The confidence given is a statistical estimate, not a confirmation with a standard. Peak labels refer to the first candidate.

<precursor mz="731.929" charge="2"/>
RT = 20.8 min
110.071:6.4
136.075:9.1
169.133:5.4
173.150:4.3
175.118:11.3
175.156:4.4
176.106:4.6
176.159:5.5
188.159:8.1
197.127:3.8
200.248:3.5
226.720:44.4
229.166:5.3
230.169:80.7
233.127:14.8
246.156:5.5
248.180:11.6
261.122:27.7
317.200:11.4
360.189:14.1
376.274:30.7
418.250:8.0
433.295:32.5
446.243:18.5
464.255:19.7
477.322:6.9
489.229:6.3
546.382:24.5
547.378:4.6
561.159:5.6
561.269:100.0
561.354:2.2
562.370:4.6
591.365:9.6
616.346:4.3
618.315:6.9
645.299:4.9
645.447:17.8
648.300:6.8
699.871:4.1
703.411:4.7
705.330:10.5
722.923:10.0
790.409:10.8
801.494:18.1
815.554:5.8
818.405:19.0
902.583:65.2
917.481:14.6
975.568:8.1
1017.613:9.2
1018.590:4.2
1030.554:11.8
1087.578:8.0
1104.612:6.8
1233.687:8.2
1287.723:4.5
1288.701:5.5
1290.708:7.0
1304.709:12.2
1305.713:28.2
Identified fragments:
| m/z | ion |
|---|---|
| 376.274 | y1 |
| 433.295 | y2 |
| 546.382 | y3 |
| 645.447 | y4 |
| 815.554 | y6 |
| 902.583 | y7 |
| 1017.613 | y8 |
| 317.200 | b1 |
| 446.243 | b2 |
| 561.269 | b3 |
| 648.300 | b4 |
| 818.405 | b6 |
| 917.481 | b7 |
| 1030.554 | b8 |
| 1087.578 | b9 |
| 418.250 | a2 |
| 790.409 | a6 |
| 722.923 | parent-H2O++ |
| 230.169 | whole tag |
| 547.378 | y3 isotope |
Ranked matches:
- (tmt)-SEN(deam)SGIVLGK(tmt)	99%
Modified residues: a TMT 6/10/11-plex tag on the N-terminus, deamidation on N3 and a TMT 6/10/11-plex tag on K10; Monoisotopic mass: 1461.8445 Da; Backbone bonds with an ion: 8 of 9; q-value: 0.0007; Neutral mass: 1461.843 Da

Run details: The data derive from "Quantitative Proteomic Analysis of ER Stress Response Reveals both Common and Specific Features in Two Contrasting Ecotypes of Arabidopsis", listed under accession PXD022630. Sample organism: Arabidopsis thaliana. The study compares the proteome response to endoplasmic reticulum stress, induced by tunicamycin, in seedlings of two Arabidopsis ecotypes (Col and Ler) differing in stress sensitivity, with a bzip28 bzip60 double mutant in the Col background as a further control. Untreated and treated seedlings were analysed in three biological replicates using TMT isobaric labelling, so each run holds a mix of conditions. Sample conditions: material: whole seedlings. Proteins were cut into peptides with trypsin. Spectra from Q Exactive, fragmentation method HCD.